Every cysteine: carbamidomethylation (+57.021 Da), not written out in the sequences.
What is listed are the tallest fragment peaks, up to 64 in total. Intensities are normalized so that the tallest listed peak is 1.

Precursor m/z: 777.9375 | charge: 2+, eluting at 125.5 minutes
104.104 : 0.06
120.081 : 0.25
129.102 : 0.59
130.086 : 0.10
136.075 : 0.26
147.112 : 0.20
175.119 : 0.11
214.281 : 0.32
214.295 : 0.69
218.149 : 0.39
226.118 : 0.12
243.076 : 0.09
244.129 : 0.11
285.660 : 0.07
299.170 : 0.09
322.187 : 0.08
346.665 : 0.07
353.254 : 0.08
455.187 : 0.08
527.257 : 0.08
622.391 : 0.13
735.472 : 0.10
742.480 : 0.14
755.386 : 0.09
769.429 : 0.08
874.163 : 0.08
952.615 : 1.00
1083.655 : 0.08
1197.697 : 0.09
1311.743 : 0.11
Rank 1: DKNNMPIGLQLIAK [secure]
Modified residues: none; Elemental formula: C68H119N19O20S; Calculated mass: 1553.8599 Da; Precursor error: +0.3 ppm; Protein: Glutamyl-tRNA(Gln) amidotransferase subunit A (gatA, B9L901); Location: 416-429; Residues whose order the peaks leave open: D1-K2, P6-I7, G8-I12
Interpreted peaks: y1-H2O 129.102, y1-NH3 130.086, y1 147.112, y2 218.149, b2-H2O 226.118, b2 244.129, int. GLQ 299.170, b4-NH3 455.187, int. PIGLQL 622.391, y7 742.480, precursor-NH3++ 769.429, y9 952.615, y10 1083.655, y11 1197.697, y12 1311.743

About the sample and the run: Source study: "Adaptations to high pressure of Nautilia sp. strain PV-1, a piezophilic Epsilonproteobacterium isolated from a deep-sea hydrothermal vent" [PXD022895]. Sample species: Nautilia sp. PV-1. Experimental condition: strain: PV-1; material: cells; genome: NZ_CP026530. Proteolysis was carried out with trypsin. Instrument: Q Exactive HF.